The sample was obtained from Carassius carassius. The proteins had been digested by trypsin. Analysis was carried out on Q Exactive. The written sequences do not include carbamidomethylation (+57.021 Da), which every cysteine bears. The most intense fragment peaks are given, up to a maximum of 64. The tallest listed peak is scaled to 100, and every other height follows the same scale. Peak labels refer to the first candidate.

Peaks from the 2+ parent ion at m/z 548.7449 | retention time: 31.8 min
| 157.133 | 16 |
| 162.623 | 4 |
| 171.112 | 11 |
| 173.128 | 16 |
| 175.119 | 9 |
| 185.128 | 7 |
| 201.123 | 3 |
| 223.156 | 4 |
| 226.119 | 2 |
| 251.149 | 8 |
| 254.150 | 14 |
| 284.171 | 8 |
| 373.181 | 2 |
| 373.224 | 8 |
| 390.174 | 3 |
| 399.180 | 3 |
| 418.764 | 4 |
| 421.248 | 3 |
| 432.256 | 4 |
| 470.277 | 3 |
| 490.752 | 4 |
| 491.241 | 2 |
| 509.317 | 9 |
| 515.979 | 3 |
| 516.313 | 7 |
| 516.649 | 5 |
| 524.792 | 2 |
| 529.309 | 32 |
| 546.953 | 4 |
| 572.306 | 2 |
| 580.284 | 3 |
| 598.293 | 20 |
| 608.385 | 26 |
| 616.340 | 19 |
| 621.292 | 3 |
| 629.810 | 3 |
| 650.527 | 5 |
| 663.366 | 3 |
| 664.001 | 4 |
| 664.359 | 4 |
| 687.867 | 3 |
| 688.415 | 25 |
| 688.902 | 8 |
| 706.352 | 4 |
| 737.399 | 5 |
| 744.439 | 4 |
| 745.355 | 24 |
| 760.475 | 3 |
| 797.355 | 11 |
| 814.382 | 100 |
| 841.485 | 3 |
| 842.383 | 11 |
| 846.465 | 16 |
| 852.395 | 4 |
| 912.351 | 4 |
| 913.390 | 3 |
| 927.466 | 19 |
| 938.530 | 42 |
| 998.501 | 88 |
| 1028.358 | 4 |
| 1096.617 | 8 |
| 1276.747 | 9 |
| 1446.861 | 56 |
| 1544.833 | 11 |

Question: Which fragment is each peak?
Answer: 284.17 (y2 +HK), 598.29 (y5 +GQE), 745.36 (y6 +F), 373.18 (y6++), 912.35 (y7 +S[Phospho]), 185.13 (b2 +AL), 580.28 (y5-H2O), 814.38 (y7-H3PO4), 927.47 (y8-H3PO4), 254.15 (b3-H3PO4), 852.40 (b8-H3PO4), 157.13 (a2)

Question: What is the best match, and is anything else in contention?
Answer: ALS[Phospho]FGQEHK
Reliability: 0.99

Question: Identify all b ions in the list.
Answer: b2.

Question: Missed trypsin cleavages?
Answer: No missed cleavages.

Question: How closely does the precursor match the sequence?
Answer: The calculated m/z comes out at 548.7448, for an error of +0.2 ppm.

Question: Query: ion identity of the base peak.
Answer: The signal at m/z 814.382 corresponds to y7-H3PO4, namely the last 7 residues (SFGQEHK), charge 1+ after loss of phosphoric acid.